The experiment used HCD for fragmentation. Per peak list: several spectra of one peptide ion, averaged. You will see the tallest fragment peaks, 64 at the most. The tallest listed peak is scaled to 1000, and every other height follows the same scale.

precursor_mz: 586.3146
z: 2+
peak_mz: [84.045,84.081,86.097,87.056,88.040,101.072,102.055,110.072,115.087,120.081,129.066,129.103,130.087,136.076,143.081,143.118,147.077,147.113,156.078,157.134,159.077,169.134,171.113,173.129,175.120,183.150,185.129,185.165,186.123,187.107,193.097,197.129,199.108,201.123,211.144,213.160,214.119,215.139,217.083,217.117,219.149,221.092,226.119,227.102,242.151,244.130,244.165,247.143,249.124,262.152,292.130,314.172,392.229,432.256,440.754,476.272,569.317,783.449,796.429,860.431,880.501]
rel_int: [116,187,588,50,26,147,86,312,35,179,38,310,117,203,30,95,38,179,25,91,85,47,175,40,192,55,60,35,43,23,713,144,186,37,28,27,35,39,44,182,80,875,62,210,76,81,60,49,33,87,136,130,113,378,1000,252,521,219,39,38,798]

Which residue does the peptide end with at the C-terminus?
R, that is, arginine.

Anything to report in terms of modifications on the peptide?
No, none.

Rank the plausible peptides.
GYAPTIHGISR (confident, 99%)

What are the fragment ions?
mz,ion
440.754,y8(2+)
221.092,b2
880.501,y8
193.097,a2
86.097,imm(L/I)
569.317,y5
432.256,y4
110.072,imm(H)
476.272,y9(2+)
783.449,y7
136.076,imm(Y)
175.120,y1
199.108,int(PT)
171.113,int(GI)
197.129,int(TI-H2O)
292.130,b3
392.229,y7(2+)
143.118,int(GI-CO)
262.152,y2
173.129,int(IS-CO)
215.139,int(TI)
201.123,int(IS)

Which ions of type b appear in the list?
b2 and b3.